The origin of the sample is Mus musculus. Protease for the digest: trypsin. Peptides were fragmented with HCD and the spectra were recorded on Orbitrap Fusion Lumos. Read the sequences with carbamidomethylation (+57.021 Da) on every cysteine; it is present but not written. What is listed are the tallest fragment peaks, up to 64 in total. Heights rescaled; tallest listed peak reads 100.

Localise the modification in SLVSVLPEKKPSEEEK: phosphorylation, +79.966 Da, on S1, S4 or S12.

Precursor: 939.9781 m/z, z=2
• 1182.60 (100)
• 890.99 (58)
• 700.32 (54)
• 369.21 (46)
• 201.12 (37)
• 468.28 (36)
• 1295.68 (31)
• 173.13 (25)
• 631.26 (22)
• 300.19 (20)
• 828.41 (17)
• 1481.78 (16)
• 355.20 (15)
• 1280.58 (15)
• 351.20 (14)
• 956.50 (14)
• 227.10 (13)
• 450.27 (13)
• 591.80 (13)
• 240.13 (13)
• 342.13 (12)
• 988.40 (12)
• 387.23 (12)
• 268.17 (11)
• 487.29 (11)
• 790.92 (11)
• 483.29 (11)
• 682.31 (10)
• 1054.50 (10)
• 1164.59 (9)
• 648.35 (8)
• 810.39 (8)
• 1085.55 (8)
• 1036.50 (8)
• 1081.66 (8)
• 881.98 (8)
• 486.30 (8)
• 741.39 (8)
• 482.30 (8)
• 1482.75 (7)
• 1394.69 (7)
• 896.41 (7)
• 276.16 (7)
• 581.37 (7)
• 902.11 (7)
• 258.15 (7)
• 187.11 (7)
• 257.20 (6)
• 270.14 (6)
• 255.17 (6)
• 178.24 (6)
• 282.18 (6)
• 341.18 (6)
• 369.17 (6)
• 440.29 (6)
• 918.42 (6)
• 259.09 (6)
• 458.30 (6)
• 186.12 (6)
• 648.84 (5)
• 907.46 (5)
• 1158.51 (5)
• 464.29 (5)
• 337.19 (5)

The site that agrees with b4 at 387.23, b10 at 1081.66 and y10 at 1280.58 is S12 and not S4. Localization to S12 is in line with b2 at 201.12, b3 at 300.19 and y10 at 1280.58; localization to S1 is not. The location is S12: SLVSVLPEKKPS[+79.9663]EEEK.

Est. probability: 99%
Fragment annotation:
ion	m/z
y2	276.16
y10	1280.58
b2	201.12
b3	300.19
b4	387.23
b5	486.30
b10	1081.66
y2-H2O	258.15
y6-H3PO4	700.32
y7-H3PO4	828.41
y8-H3PO4	956.50
y9-H3PO4	1085.55
y10-H3PO4	1182.60
y10-H3PO4^2+	591.80
y11-H3PO4	1295.68
y11-H3PO4^2+	648.35
y13-H3PO4	1481.78
y13-H3PO4^2+	741.39
y14-H3PO4^2+	790.92
b3-H2O	282.18
b4-H2O	369.21
b5-H2O	468.28
b6-H2O	581.37
a2	173.13
a5	458.30
p-H3PO4^2+	890.99
int VS	187.11
int PE	227.10
int KK	257.20
int EE	259.09
int PEK-H2O	337.19
int PEK	355.20
int PEKK	483.29